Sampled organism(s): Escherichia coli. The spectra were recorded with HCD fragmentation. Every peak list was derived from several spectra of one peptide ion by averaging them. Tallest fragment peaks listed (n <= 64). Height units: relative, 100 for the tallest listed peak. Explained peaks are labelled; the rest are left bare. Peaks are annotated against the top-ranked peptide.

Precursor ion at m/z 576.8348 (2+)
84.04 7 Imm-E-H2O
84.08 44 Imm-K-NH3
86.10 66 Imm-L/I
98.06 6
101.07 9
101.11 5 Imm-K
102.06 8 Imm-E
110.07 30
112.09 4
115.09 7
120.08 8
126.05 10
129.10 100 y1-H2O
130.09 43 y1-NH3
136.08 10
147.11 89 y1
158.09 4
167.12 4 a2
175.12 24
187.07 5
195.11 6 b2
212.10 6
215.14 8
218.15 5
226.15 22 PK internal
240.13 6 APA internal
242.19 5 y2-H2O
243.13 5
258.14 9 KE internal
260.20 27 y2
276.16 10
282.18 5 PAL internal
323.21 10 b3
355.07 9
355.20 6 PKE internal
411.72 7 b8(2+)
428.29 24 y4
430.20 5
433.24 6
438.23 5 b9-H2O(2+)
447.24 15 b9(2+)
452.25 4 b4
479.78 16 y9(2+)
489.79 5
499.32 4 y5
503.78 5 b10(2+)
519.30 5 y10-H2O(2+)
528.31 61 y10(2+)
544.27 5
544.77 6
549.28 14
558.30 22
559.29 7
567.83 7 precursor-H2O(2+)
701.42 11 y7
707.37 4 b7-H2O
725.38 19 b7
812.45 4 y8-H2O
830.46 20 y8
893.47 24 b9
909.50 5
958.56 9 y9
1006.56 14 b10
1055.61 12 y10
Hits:
* PPKETTAPALK (99%)
Monoisotopic mass: 1151.6550 Da | Cleavages seen: 9 of 10 | Species: Escherichia coli | Order not fixed by the main ion series: none